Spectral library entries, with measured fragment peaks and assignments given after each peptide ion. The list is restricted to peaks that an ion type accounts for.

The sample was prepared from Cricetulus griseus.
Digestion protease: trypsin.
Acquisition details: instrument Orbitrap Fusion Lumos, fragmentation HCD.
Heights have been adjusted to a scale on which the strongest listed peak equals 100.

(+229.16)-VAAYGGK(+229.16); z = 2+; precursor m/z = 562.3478
136.08 5 imm Y
230.17 100 whole tag
301.24 21 a1
329.24 21 b1
372.28 3 a2
376.28 27 y1
400.28 21 b2
433.30 7 y2
443.32 4 a3
471.31 20 b3
490.32 20 y3
606.38 5 a4
634.38 10 b4
653.38 21 y4
691.40 5 b5
724.42 16 y5
748.42 2 b6
795.46 33 y6
Confidence: 0.99

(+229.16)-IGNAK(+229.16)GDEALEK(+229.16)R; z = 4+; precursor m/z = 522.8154
175.12 15 y1
230.17 100 whole tag
266.69 24 y2^2+
315.26 6 a1
343.26 7 b1
423.27 13 y5^2+
487.80 22 y6^2+
518.56 7 parent-NH3^4+
557.84 21 b7^2+
582.67 12 y12^3+
622.36 19 b8^2+
657.88 17 b9^2+
778.94 7 b11^2+
873.50 6 y12^2+
Confidence: 0.99

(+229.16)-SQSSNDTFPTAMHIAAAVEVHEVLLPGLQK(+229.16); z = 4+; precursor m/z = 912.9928
120.08 12 imm F
155.08 4 int. PG
230.17 25 whole tag
252.13 5 int. PTA-H2O
267.11 6 int. HE
270.14 3 int. PTA
348.17 4 int. EVH-H2O
366.18 8 int. EVH
376.28 22 y1
386.25 5 y5^2+
445.26 4 b2
504.33 12 y2
532.29 4 b3
538.25 3 int. PTAMH
617.42 5 y3
619.33 4 b4
674.44 11 y4
733.37 4 b5
771.49 100 y5
808.73 3 b21^3+
817.38 19 b13^2+
848.40 20 b6
851.75 5 b22^3+
873.92 15 b14^2+
884.58 14 y6
909.44 14 b15^2+
931.43 8 b7-H2O
944.96 17 b16^2+
949.44 20 b7
980.48 18 b17^2+
997.66 8 y7
1030.01 10 b18^2+
1068.52 7 a8
1078.50 4 b8-H2O
1094.53 26 b19^2+
1096.51 34 b8
1096.73 5 y8
1144.07 12 b20^2+
1225.77 3 y9
1365.65 8 b11
1496.69 15 b12
Confidence: 0.99

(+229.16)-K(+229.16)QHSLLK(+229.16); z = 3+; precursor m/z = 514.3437
230.17 100 whole tag
294.22 13 b1^2+
358.25 19 b2^2+
376.28 43 y1
426.78 35 b3^2+
461.29 9 b4-H2O^2+
470.29 43 b4^2+
489.36 35 y2
508.34 14 parent-H2O^3+
526.84 24 b5^2+
583.38 22 b6^2+
587.43 13 b1
602.44 26 y3
689.48 55 y4
715.49 9 b2
826.54 20 y5
852.55 5 b3
954.59 10 y6
1052.66 5 b5
Confidence: 0.99